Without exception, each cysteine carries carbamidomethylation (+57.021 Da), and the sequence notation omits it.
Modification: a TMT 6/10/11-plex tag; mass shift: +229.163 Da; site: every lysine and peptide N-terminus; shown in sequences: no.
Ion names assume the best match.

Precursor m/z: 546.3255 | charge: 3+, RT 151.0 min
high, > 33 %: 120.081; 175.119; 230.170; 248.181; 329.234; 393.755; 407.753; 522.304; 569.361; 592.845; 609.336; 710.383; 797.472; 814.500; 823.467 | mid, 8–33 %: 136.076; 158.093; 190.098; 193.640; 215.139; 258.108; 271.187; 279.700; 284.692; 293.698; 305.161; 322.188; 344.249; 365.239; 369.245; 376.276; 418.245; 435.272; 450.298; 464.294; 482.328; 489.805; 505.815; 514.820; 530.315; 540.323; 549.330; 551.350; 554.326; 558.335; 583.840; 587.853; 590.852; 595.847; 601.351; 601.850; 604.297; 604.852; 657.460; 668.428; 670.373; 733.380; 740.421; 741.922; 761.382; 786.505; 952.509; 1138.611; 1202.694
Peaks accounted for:
175.119,y1 +R
322.188,y2 +F
435.272,y3 +L
522.304,y4 +S
609.336,y5 +S
710.383,y6 +T
823.467,y7 +L
952.509,y8 +E
1138.611,y10 +SV
193.640,b1^2 +R
293.698,b3^2 +LS
814.500,b5 +VE
407.753,b5^2
464.294,b6^2 +L
514.820,b7^2 +T
558.335,b8^2 +S
1202.694,b9 +S
601.850,b9^2
158.093,y1-NH3
305.161,y2-NH3
418.245,y3-NH3
482.328,b2-NH3
569.361,b3-NH3
284.692,b3-H2O^2
668.428,b4-NH3
797.472,b5-NH3
505.815,b7-H2O^2
549.330,b8-H2O^2
592.845,b9-H2O^2
786.505,a5
540.323,parent-H2O^3
215.139,int(LT)
120.081,imm F
230.170,intact tag
Peptide call: RLSVELTSSLFR
Posterior probability: 99%
Mods: only the fixed ones
Formula: C70[13C]4H126N19[15N]O21
Monoisotopic mass: 1635.9511 Da
Explained intensity: 67%
Cleavages seen: 11 of 11
Observed mass: 1635.955 Da

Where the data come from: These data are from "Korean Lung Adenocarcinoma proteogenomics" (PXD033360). The sample was obtained from Homo sapiens. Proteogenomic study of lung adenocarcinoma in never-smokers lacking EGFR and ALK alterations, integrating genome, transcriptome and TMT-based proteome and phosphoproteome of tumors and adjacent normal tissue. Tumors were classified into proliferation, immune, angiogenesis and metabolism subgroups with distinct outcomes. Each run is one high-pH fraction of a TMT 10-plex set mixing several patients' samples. Sample details: material: lung tissue; clinical group: never-smoker lung adenocarcinoma without EGFR or ALK alteration; extract: tryptic peptides, high-pH reversed-phase fraction, global proteome; fraction: 21. The digesting enzyme was trypsin. Which instrument and fragmentation? Q Exactive and HCD.